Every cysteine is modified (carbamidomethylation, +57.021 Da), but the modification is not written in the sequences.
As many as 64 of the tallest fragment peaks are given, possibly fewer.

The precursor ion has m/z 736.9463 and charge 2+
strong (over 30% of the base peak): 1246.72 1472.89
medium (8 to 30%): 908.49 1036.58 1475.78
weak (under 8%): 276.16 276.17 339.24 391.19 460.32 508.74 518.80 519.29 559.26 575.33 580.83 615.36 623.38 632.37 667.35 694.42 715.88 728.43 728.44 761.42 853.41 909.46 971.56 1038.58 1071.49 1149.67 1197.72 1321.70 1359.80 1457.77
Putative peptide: LIPIKFELKDTR (high)
Theoretical neutral mass: 1471.8762 Da
Precursor mass error: +1.2 ppm
Bond coverage: 10 of 11
Order not shown by the fragments: T11-R12
What each peak is: 276.17 [y_2], 339.24 [internal-PIK], 391.19 [y_3], 518.80 [y_8^2+], 519.29 [y_4], 575.33 [y_9^2+], 615.36 [y_5-NH3], 632.37 [y_5], 728.43 [precursor-NH3^2+], 728.44 [internal-PIKFEL], 761.42 [y_6], 908.49 [y_7], 1036.58 [y_8], 1149.67 [y_9], 1197.72 [b_10], 1246.72 [y_10], 1359.80 [y_11], 1472.89 [precursor]

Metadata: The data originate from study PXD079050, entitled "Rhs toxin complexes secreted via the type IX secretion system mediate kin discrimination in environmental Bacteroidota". The sample was prepared from Chryseobacterium nematophagum. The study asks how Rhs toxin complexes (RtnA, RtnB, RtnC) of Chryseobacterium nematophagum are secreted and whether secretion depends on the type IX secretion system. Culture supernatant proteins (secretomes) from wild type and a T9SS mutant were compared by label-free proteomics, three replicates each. Recorded for this sample: material: culture supernatant (secreted proteins); genotype: wild type; time: overnight culture; extract: TCA precipitation. The enzyme used for digestion was trypsin. Mass spectrometer used: timsTOF HT.